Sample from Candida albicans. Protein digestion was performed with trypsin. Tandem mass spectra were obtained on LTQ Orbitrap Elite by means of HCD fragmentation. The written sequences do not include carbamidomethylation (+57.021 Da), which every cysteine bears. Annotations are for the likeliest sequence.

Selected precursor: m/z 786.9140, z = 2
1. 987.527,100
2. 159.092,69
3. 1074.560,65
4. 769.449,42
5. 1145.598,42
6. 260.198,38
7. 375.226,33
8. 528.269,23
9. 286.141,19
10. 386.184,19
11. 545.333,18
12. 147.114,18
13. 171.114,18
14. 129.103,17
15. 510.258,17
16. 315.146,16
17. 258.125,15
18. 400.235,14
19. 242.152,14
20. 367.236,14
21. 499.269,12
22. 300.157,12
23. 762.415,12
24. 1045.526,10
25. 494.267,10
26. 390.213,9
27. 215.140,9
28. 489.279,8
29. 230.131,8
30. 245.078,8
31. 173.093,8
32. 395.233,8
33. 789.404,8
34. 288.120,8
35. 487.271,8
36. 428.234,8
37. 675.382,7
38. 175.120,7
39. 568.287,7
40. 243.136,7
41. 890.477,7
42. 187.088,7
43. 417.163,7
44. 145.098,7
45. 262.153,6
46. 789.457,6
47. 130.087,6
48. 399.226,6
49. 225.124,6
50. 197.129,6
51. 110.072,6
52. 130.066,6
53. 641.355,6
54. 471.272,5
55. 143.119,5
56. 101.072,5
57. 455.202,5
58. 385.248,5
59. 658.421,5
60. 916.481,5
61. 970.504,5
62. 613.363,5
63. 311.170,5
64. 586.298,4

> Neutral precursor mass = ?
Taking the proton mass 1.00728 off the m/z and then multiplying by 2 gives 1571.813 Da.

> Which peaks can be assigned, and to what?
175.120 y1, 262.153 y2, 390.213 y3, 489.279 y4, 675.382 y6, 762.415 y7, 890.477 y8, 987.527 y9, 494.267 y9^2, 1074.560 y10, 1145.598 y11, 171.114 b2, 242.152 b3, 428.234 b4, 499.269 b5, 586.298 b6, 471.272 y4-H2O, 970.504 y9-NH3, 568.287 b6-H2O, 143.119 a2, 400.235 a4, 230.131 internal AW-CO, 258.125 internal AW, 315.146 internal GAW, 386.184 internal GAWA, 101.072 imm Q, 159.092 imm W

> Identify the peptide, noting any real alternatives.
IGAWASPQSSVVQSR
Confidence: 99%
Likely co-fragmented peptide: TADEIEEANQVDIK [z=2] - 147.114 y1, 173.093 b2, 260.198 y2, 288.120 b3, 375.226 y3, 417.163 b4, 916.481 y8, 1045.526 y9